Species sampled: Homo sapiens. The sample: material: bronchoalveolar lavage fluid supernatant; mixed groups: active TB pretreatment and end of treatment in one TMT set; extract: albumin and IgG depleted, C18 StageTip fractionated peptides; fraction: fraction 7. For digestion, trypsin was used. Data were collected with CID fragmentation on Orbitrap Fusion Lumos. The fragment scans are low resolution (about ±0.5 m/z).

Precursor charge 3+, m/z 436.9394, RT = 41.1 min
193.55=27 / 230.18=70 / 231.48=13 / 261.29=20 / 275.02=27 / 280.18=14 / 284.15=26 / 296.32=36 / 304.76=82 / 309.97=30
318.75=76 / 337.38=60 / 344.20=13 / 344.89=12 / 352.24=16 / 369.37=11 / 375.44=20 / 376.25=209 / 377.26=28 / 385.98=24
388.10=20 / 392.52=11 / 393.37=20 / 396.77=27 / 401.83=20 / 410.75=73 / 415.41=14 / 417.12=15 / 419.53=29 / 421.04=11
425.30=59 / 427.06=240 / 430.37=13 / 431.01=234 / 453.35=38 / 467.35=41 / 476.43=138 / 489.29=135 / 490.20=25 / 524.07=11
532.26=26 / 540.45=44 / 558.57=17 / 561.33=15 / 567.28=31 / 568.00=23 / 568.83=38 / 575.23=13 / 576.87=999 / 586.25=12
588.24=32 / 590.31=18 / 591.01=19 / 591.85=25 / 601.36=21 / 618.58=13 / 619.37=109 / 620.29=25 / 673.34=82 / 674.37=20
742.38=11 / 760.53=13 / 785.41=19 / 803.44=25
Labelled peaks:
m/z 376.25: y1
m/z 489.29: y2
m/z 673.34: y4
m/z 337.38: y4²⁺
m/z 410.75: b5²⁺
m/z 467.35: b6²⁺
m/z 532.26: b2-NH3
m/z 619.37: b3-NH3
m/z 431.01: parent-H2O³⁺
m/z 377.26: y1 iso1
m/z 490.20: y2 iso1
m/z 620.29: b3-NH3 iso1
m/z 674.37: y4 iso1
Assignment: (+229.16)-RYSPSLK(+229.16)
Chance of being right: 99%
Close rivals: -
Modifications: a TMT 6/10/11-plex tag on the N-terminus and a TMT 6/10/11-plex tag on K7 | Theoretical neutral mass: 1307.7967 Da | Mass error: -0.3 ppm | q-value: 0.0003 | Source protein: Immunoglobulin heavy variable 2-5 (IGHV2-5, P01817) | Species: Homo sapiens | Order taken from the database: R1-S3, P4-S5